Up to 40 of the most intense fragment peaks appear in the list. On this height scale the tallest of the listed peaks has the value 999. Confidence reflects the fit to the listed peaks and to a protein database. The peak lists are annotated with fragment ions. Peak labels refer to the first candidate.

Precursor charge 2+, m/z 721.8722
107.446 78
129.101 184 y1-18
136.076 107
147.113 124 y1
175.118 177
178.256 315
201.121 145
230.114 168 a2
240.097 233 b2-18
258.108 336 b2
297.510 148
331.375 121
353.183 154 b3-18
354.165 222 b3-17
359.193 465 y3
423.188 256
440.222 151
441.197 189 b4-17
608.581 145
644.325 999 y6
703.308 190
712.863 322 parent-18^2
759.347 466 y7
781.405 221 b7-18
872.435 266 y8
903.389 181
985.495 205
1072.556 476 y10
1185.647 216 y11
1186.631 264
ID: QEISLIDPSTPDK
Chance of being right: 0.99
Alternatives: -
Calculated monoisotopic mass: 1441.7300 Da; Precursor error: -0.1 ppm; Intensity explained: 67%; Bond coverage: 7 of 12; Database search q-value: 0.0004; Measured neutral mass: 1441.730 Da; Residues whose order the peaks leave open: Q1-E2, S4-L5, P8-T10, P11-D12

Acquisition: Conditions of this sample: organism: Saccharomyces cerevisiae. Enzyme used for proteolysis: trypsin. Tandem mass spectra were obtained by HCD.